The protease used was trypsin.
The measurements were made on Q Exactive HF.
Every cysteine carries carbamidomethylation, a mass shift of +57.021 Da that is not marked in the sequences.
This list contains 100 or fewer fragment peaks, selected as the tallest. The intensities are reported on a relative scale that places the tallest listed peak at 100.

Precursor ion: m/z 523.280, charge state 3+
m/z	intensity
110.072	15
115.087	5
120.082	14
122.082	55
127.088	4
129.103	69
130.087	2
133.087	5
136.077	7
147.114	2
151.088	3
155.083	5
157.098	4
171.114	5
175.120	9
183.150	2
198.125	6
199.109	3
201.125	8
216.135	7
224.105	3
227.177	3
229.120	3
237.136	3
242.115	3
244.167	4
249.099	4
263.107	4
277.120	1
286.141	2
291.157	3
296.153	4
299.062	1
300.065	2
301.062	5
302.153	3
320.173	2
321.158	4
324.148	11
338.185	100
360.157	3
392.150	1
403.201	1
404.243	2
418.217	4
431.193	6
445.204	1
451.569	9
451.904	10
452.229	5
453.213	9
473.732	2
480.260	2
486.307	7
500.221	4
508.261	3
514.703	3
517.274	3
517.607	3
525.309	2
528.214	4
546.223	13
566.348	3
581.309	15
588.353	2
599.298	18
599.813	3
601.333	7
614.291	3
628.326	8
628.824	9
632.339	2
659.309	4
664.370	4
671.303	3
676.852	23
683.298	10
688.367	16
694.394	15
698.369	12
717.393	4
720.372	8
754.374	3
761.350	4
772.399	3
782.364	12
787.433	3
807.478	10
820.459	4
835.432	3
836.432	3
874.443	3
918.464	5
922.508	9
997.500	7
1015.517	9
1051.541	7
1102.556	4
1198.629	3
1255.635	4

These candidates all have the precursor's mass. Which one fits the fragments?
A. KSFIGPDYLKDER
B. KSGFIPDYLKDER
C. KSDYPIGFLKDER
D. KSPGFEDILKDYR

D, sequence KSPGFEDILKDYR. Totals of matched b and y ions: 4 for A, 4 for B, 4 for C and 21 for D.

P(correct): 99%
Interpreted peaks:
175.120  y1
338.185  y2
453.213  y3
581.309  y4
291.157  y4++
694.394  y5
807.478  y6
404.243  y6++
922.508  y7
1051.541  y8
1198.629  y9
599.813  y9++
1255.635  y10
628.326  y10++
676.852  y11++
451.569  y11+++
720.372  y12++
216.135  b2
157.098  b3++
517.274  b5
761.350  b7
874.443  b8
320.173  y2-H2O
321.158  y2-NH3
198.125  b2-H2O
199.109  b2-NH3
517.607  parent-NH3+++
224.105  internal SPG-H2O
242.115  internal SPG
302.153  internal PGF
392.150  internal FED
431.193  internal PGFE
546.223  internal PGFED
659.309  internal PGFEDI
120.082  F immonium
136.077  Y immonium
451.904  y11+++ M+1
628.824  y10++ M+1
Probably mixed in: HWPFDVVSDGGKPK (3+, m/z 523.60): y1 147.114, y2 244.167, b2 324.148, y5 486.307, y6 601.333, b5 683.298, y7 688.367, b6 782.364, y8 787.433